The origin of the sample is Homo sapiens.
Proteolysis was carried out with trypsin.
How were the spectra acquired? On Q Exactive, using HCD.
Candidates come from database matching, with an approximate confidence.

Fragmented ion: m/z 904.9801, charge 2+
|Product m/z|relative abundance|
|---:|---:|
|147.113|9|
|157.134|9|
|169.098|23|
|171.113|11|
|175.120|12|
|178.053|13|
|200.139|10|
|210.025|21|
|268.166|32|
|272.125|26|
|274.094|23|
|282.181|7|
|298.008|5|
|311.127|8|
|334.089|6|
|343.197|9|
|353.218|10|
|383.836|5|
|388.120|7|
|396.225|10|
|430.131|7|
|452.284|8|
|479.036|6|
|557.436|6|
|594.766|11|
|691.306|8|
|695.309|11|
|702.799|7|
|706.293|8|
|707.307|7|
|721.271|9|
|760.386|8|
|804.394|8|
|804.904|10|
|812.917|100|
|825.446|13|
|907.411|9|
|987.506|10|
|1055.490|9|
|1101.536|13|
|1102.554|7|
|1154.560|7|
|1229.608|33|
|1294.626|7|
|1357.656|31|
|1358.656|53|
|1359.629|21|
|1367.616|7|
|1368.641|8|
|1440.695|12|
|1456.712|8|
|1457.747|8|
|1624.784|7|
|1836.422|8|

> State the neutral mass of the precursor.
Taking the proton mass 1.00728 off the m/z and then multiplying by 2 gives 1807.946 Da.

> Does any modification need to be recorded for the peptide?
No, there is none to report.

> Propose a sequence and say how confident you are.
ALPAVQQNNLDEDLIR (0.99)

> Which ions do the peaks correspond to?
* 157.13 = a2
* 175.12 = y1
* 268.17 = internal PAV
* 282.18 = b3
* 353.22 = b4
* 396.23 = internal PAVQ
* 452.28 = b5
* 760.39 = y6
* 804.39 = y14-NH3^2
* 812.92 = y14^2
* 987.51 = y8
* 1101.54 = y9
* 1229.61 = y10
* 1357.66 = y11
* 1456.71 = y12

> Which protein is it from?
Ubiquitin-like modifier-activating enzyme 1 (UBA1, P22314), residues 369 to 384.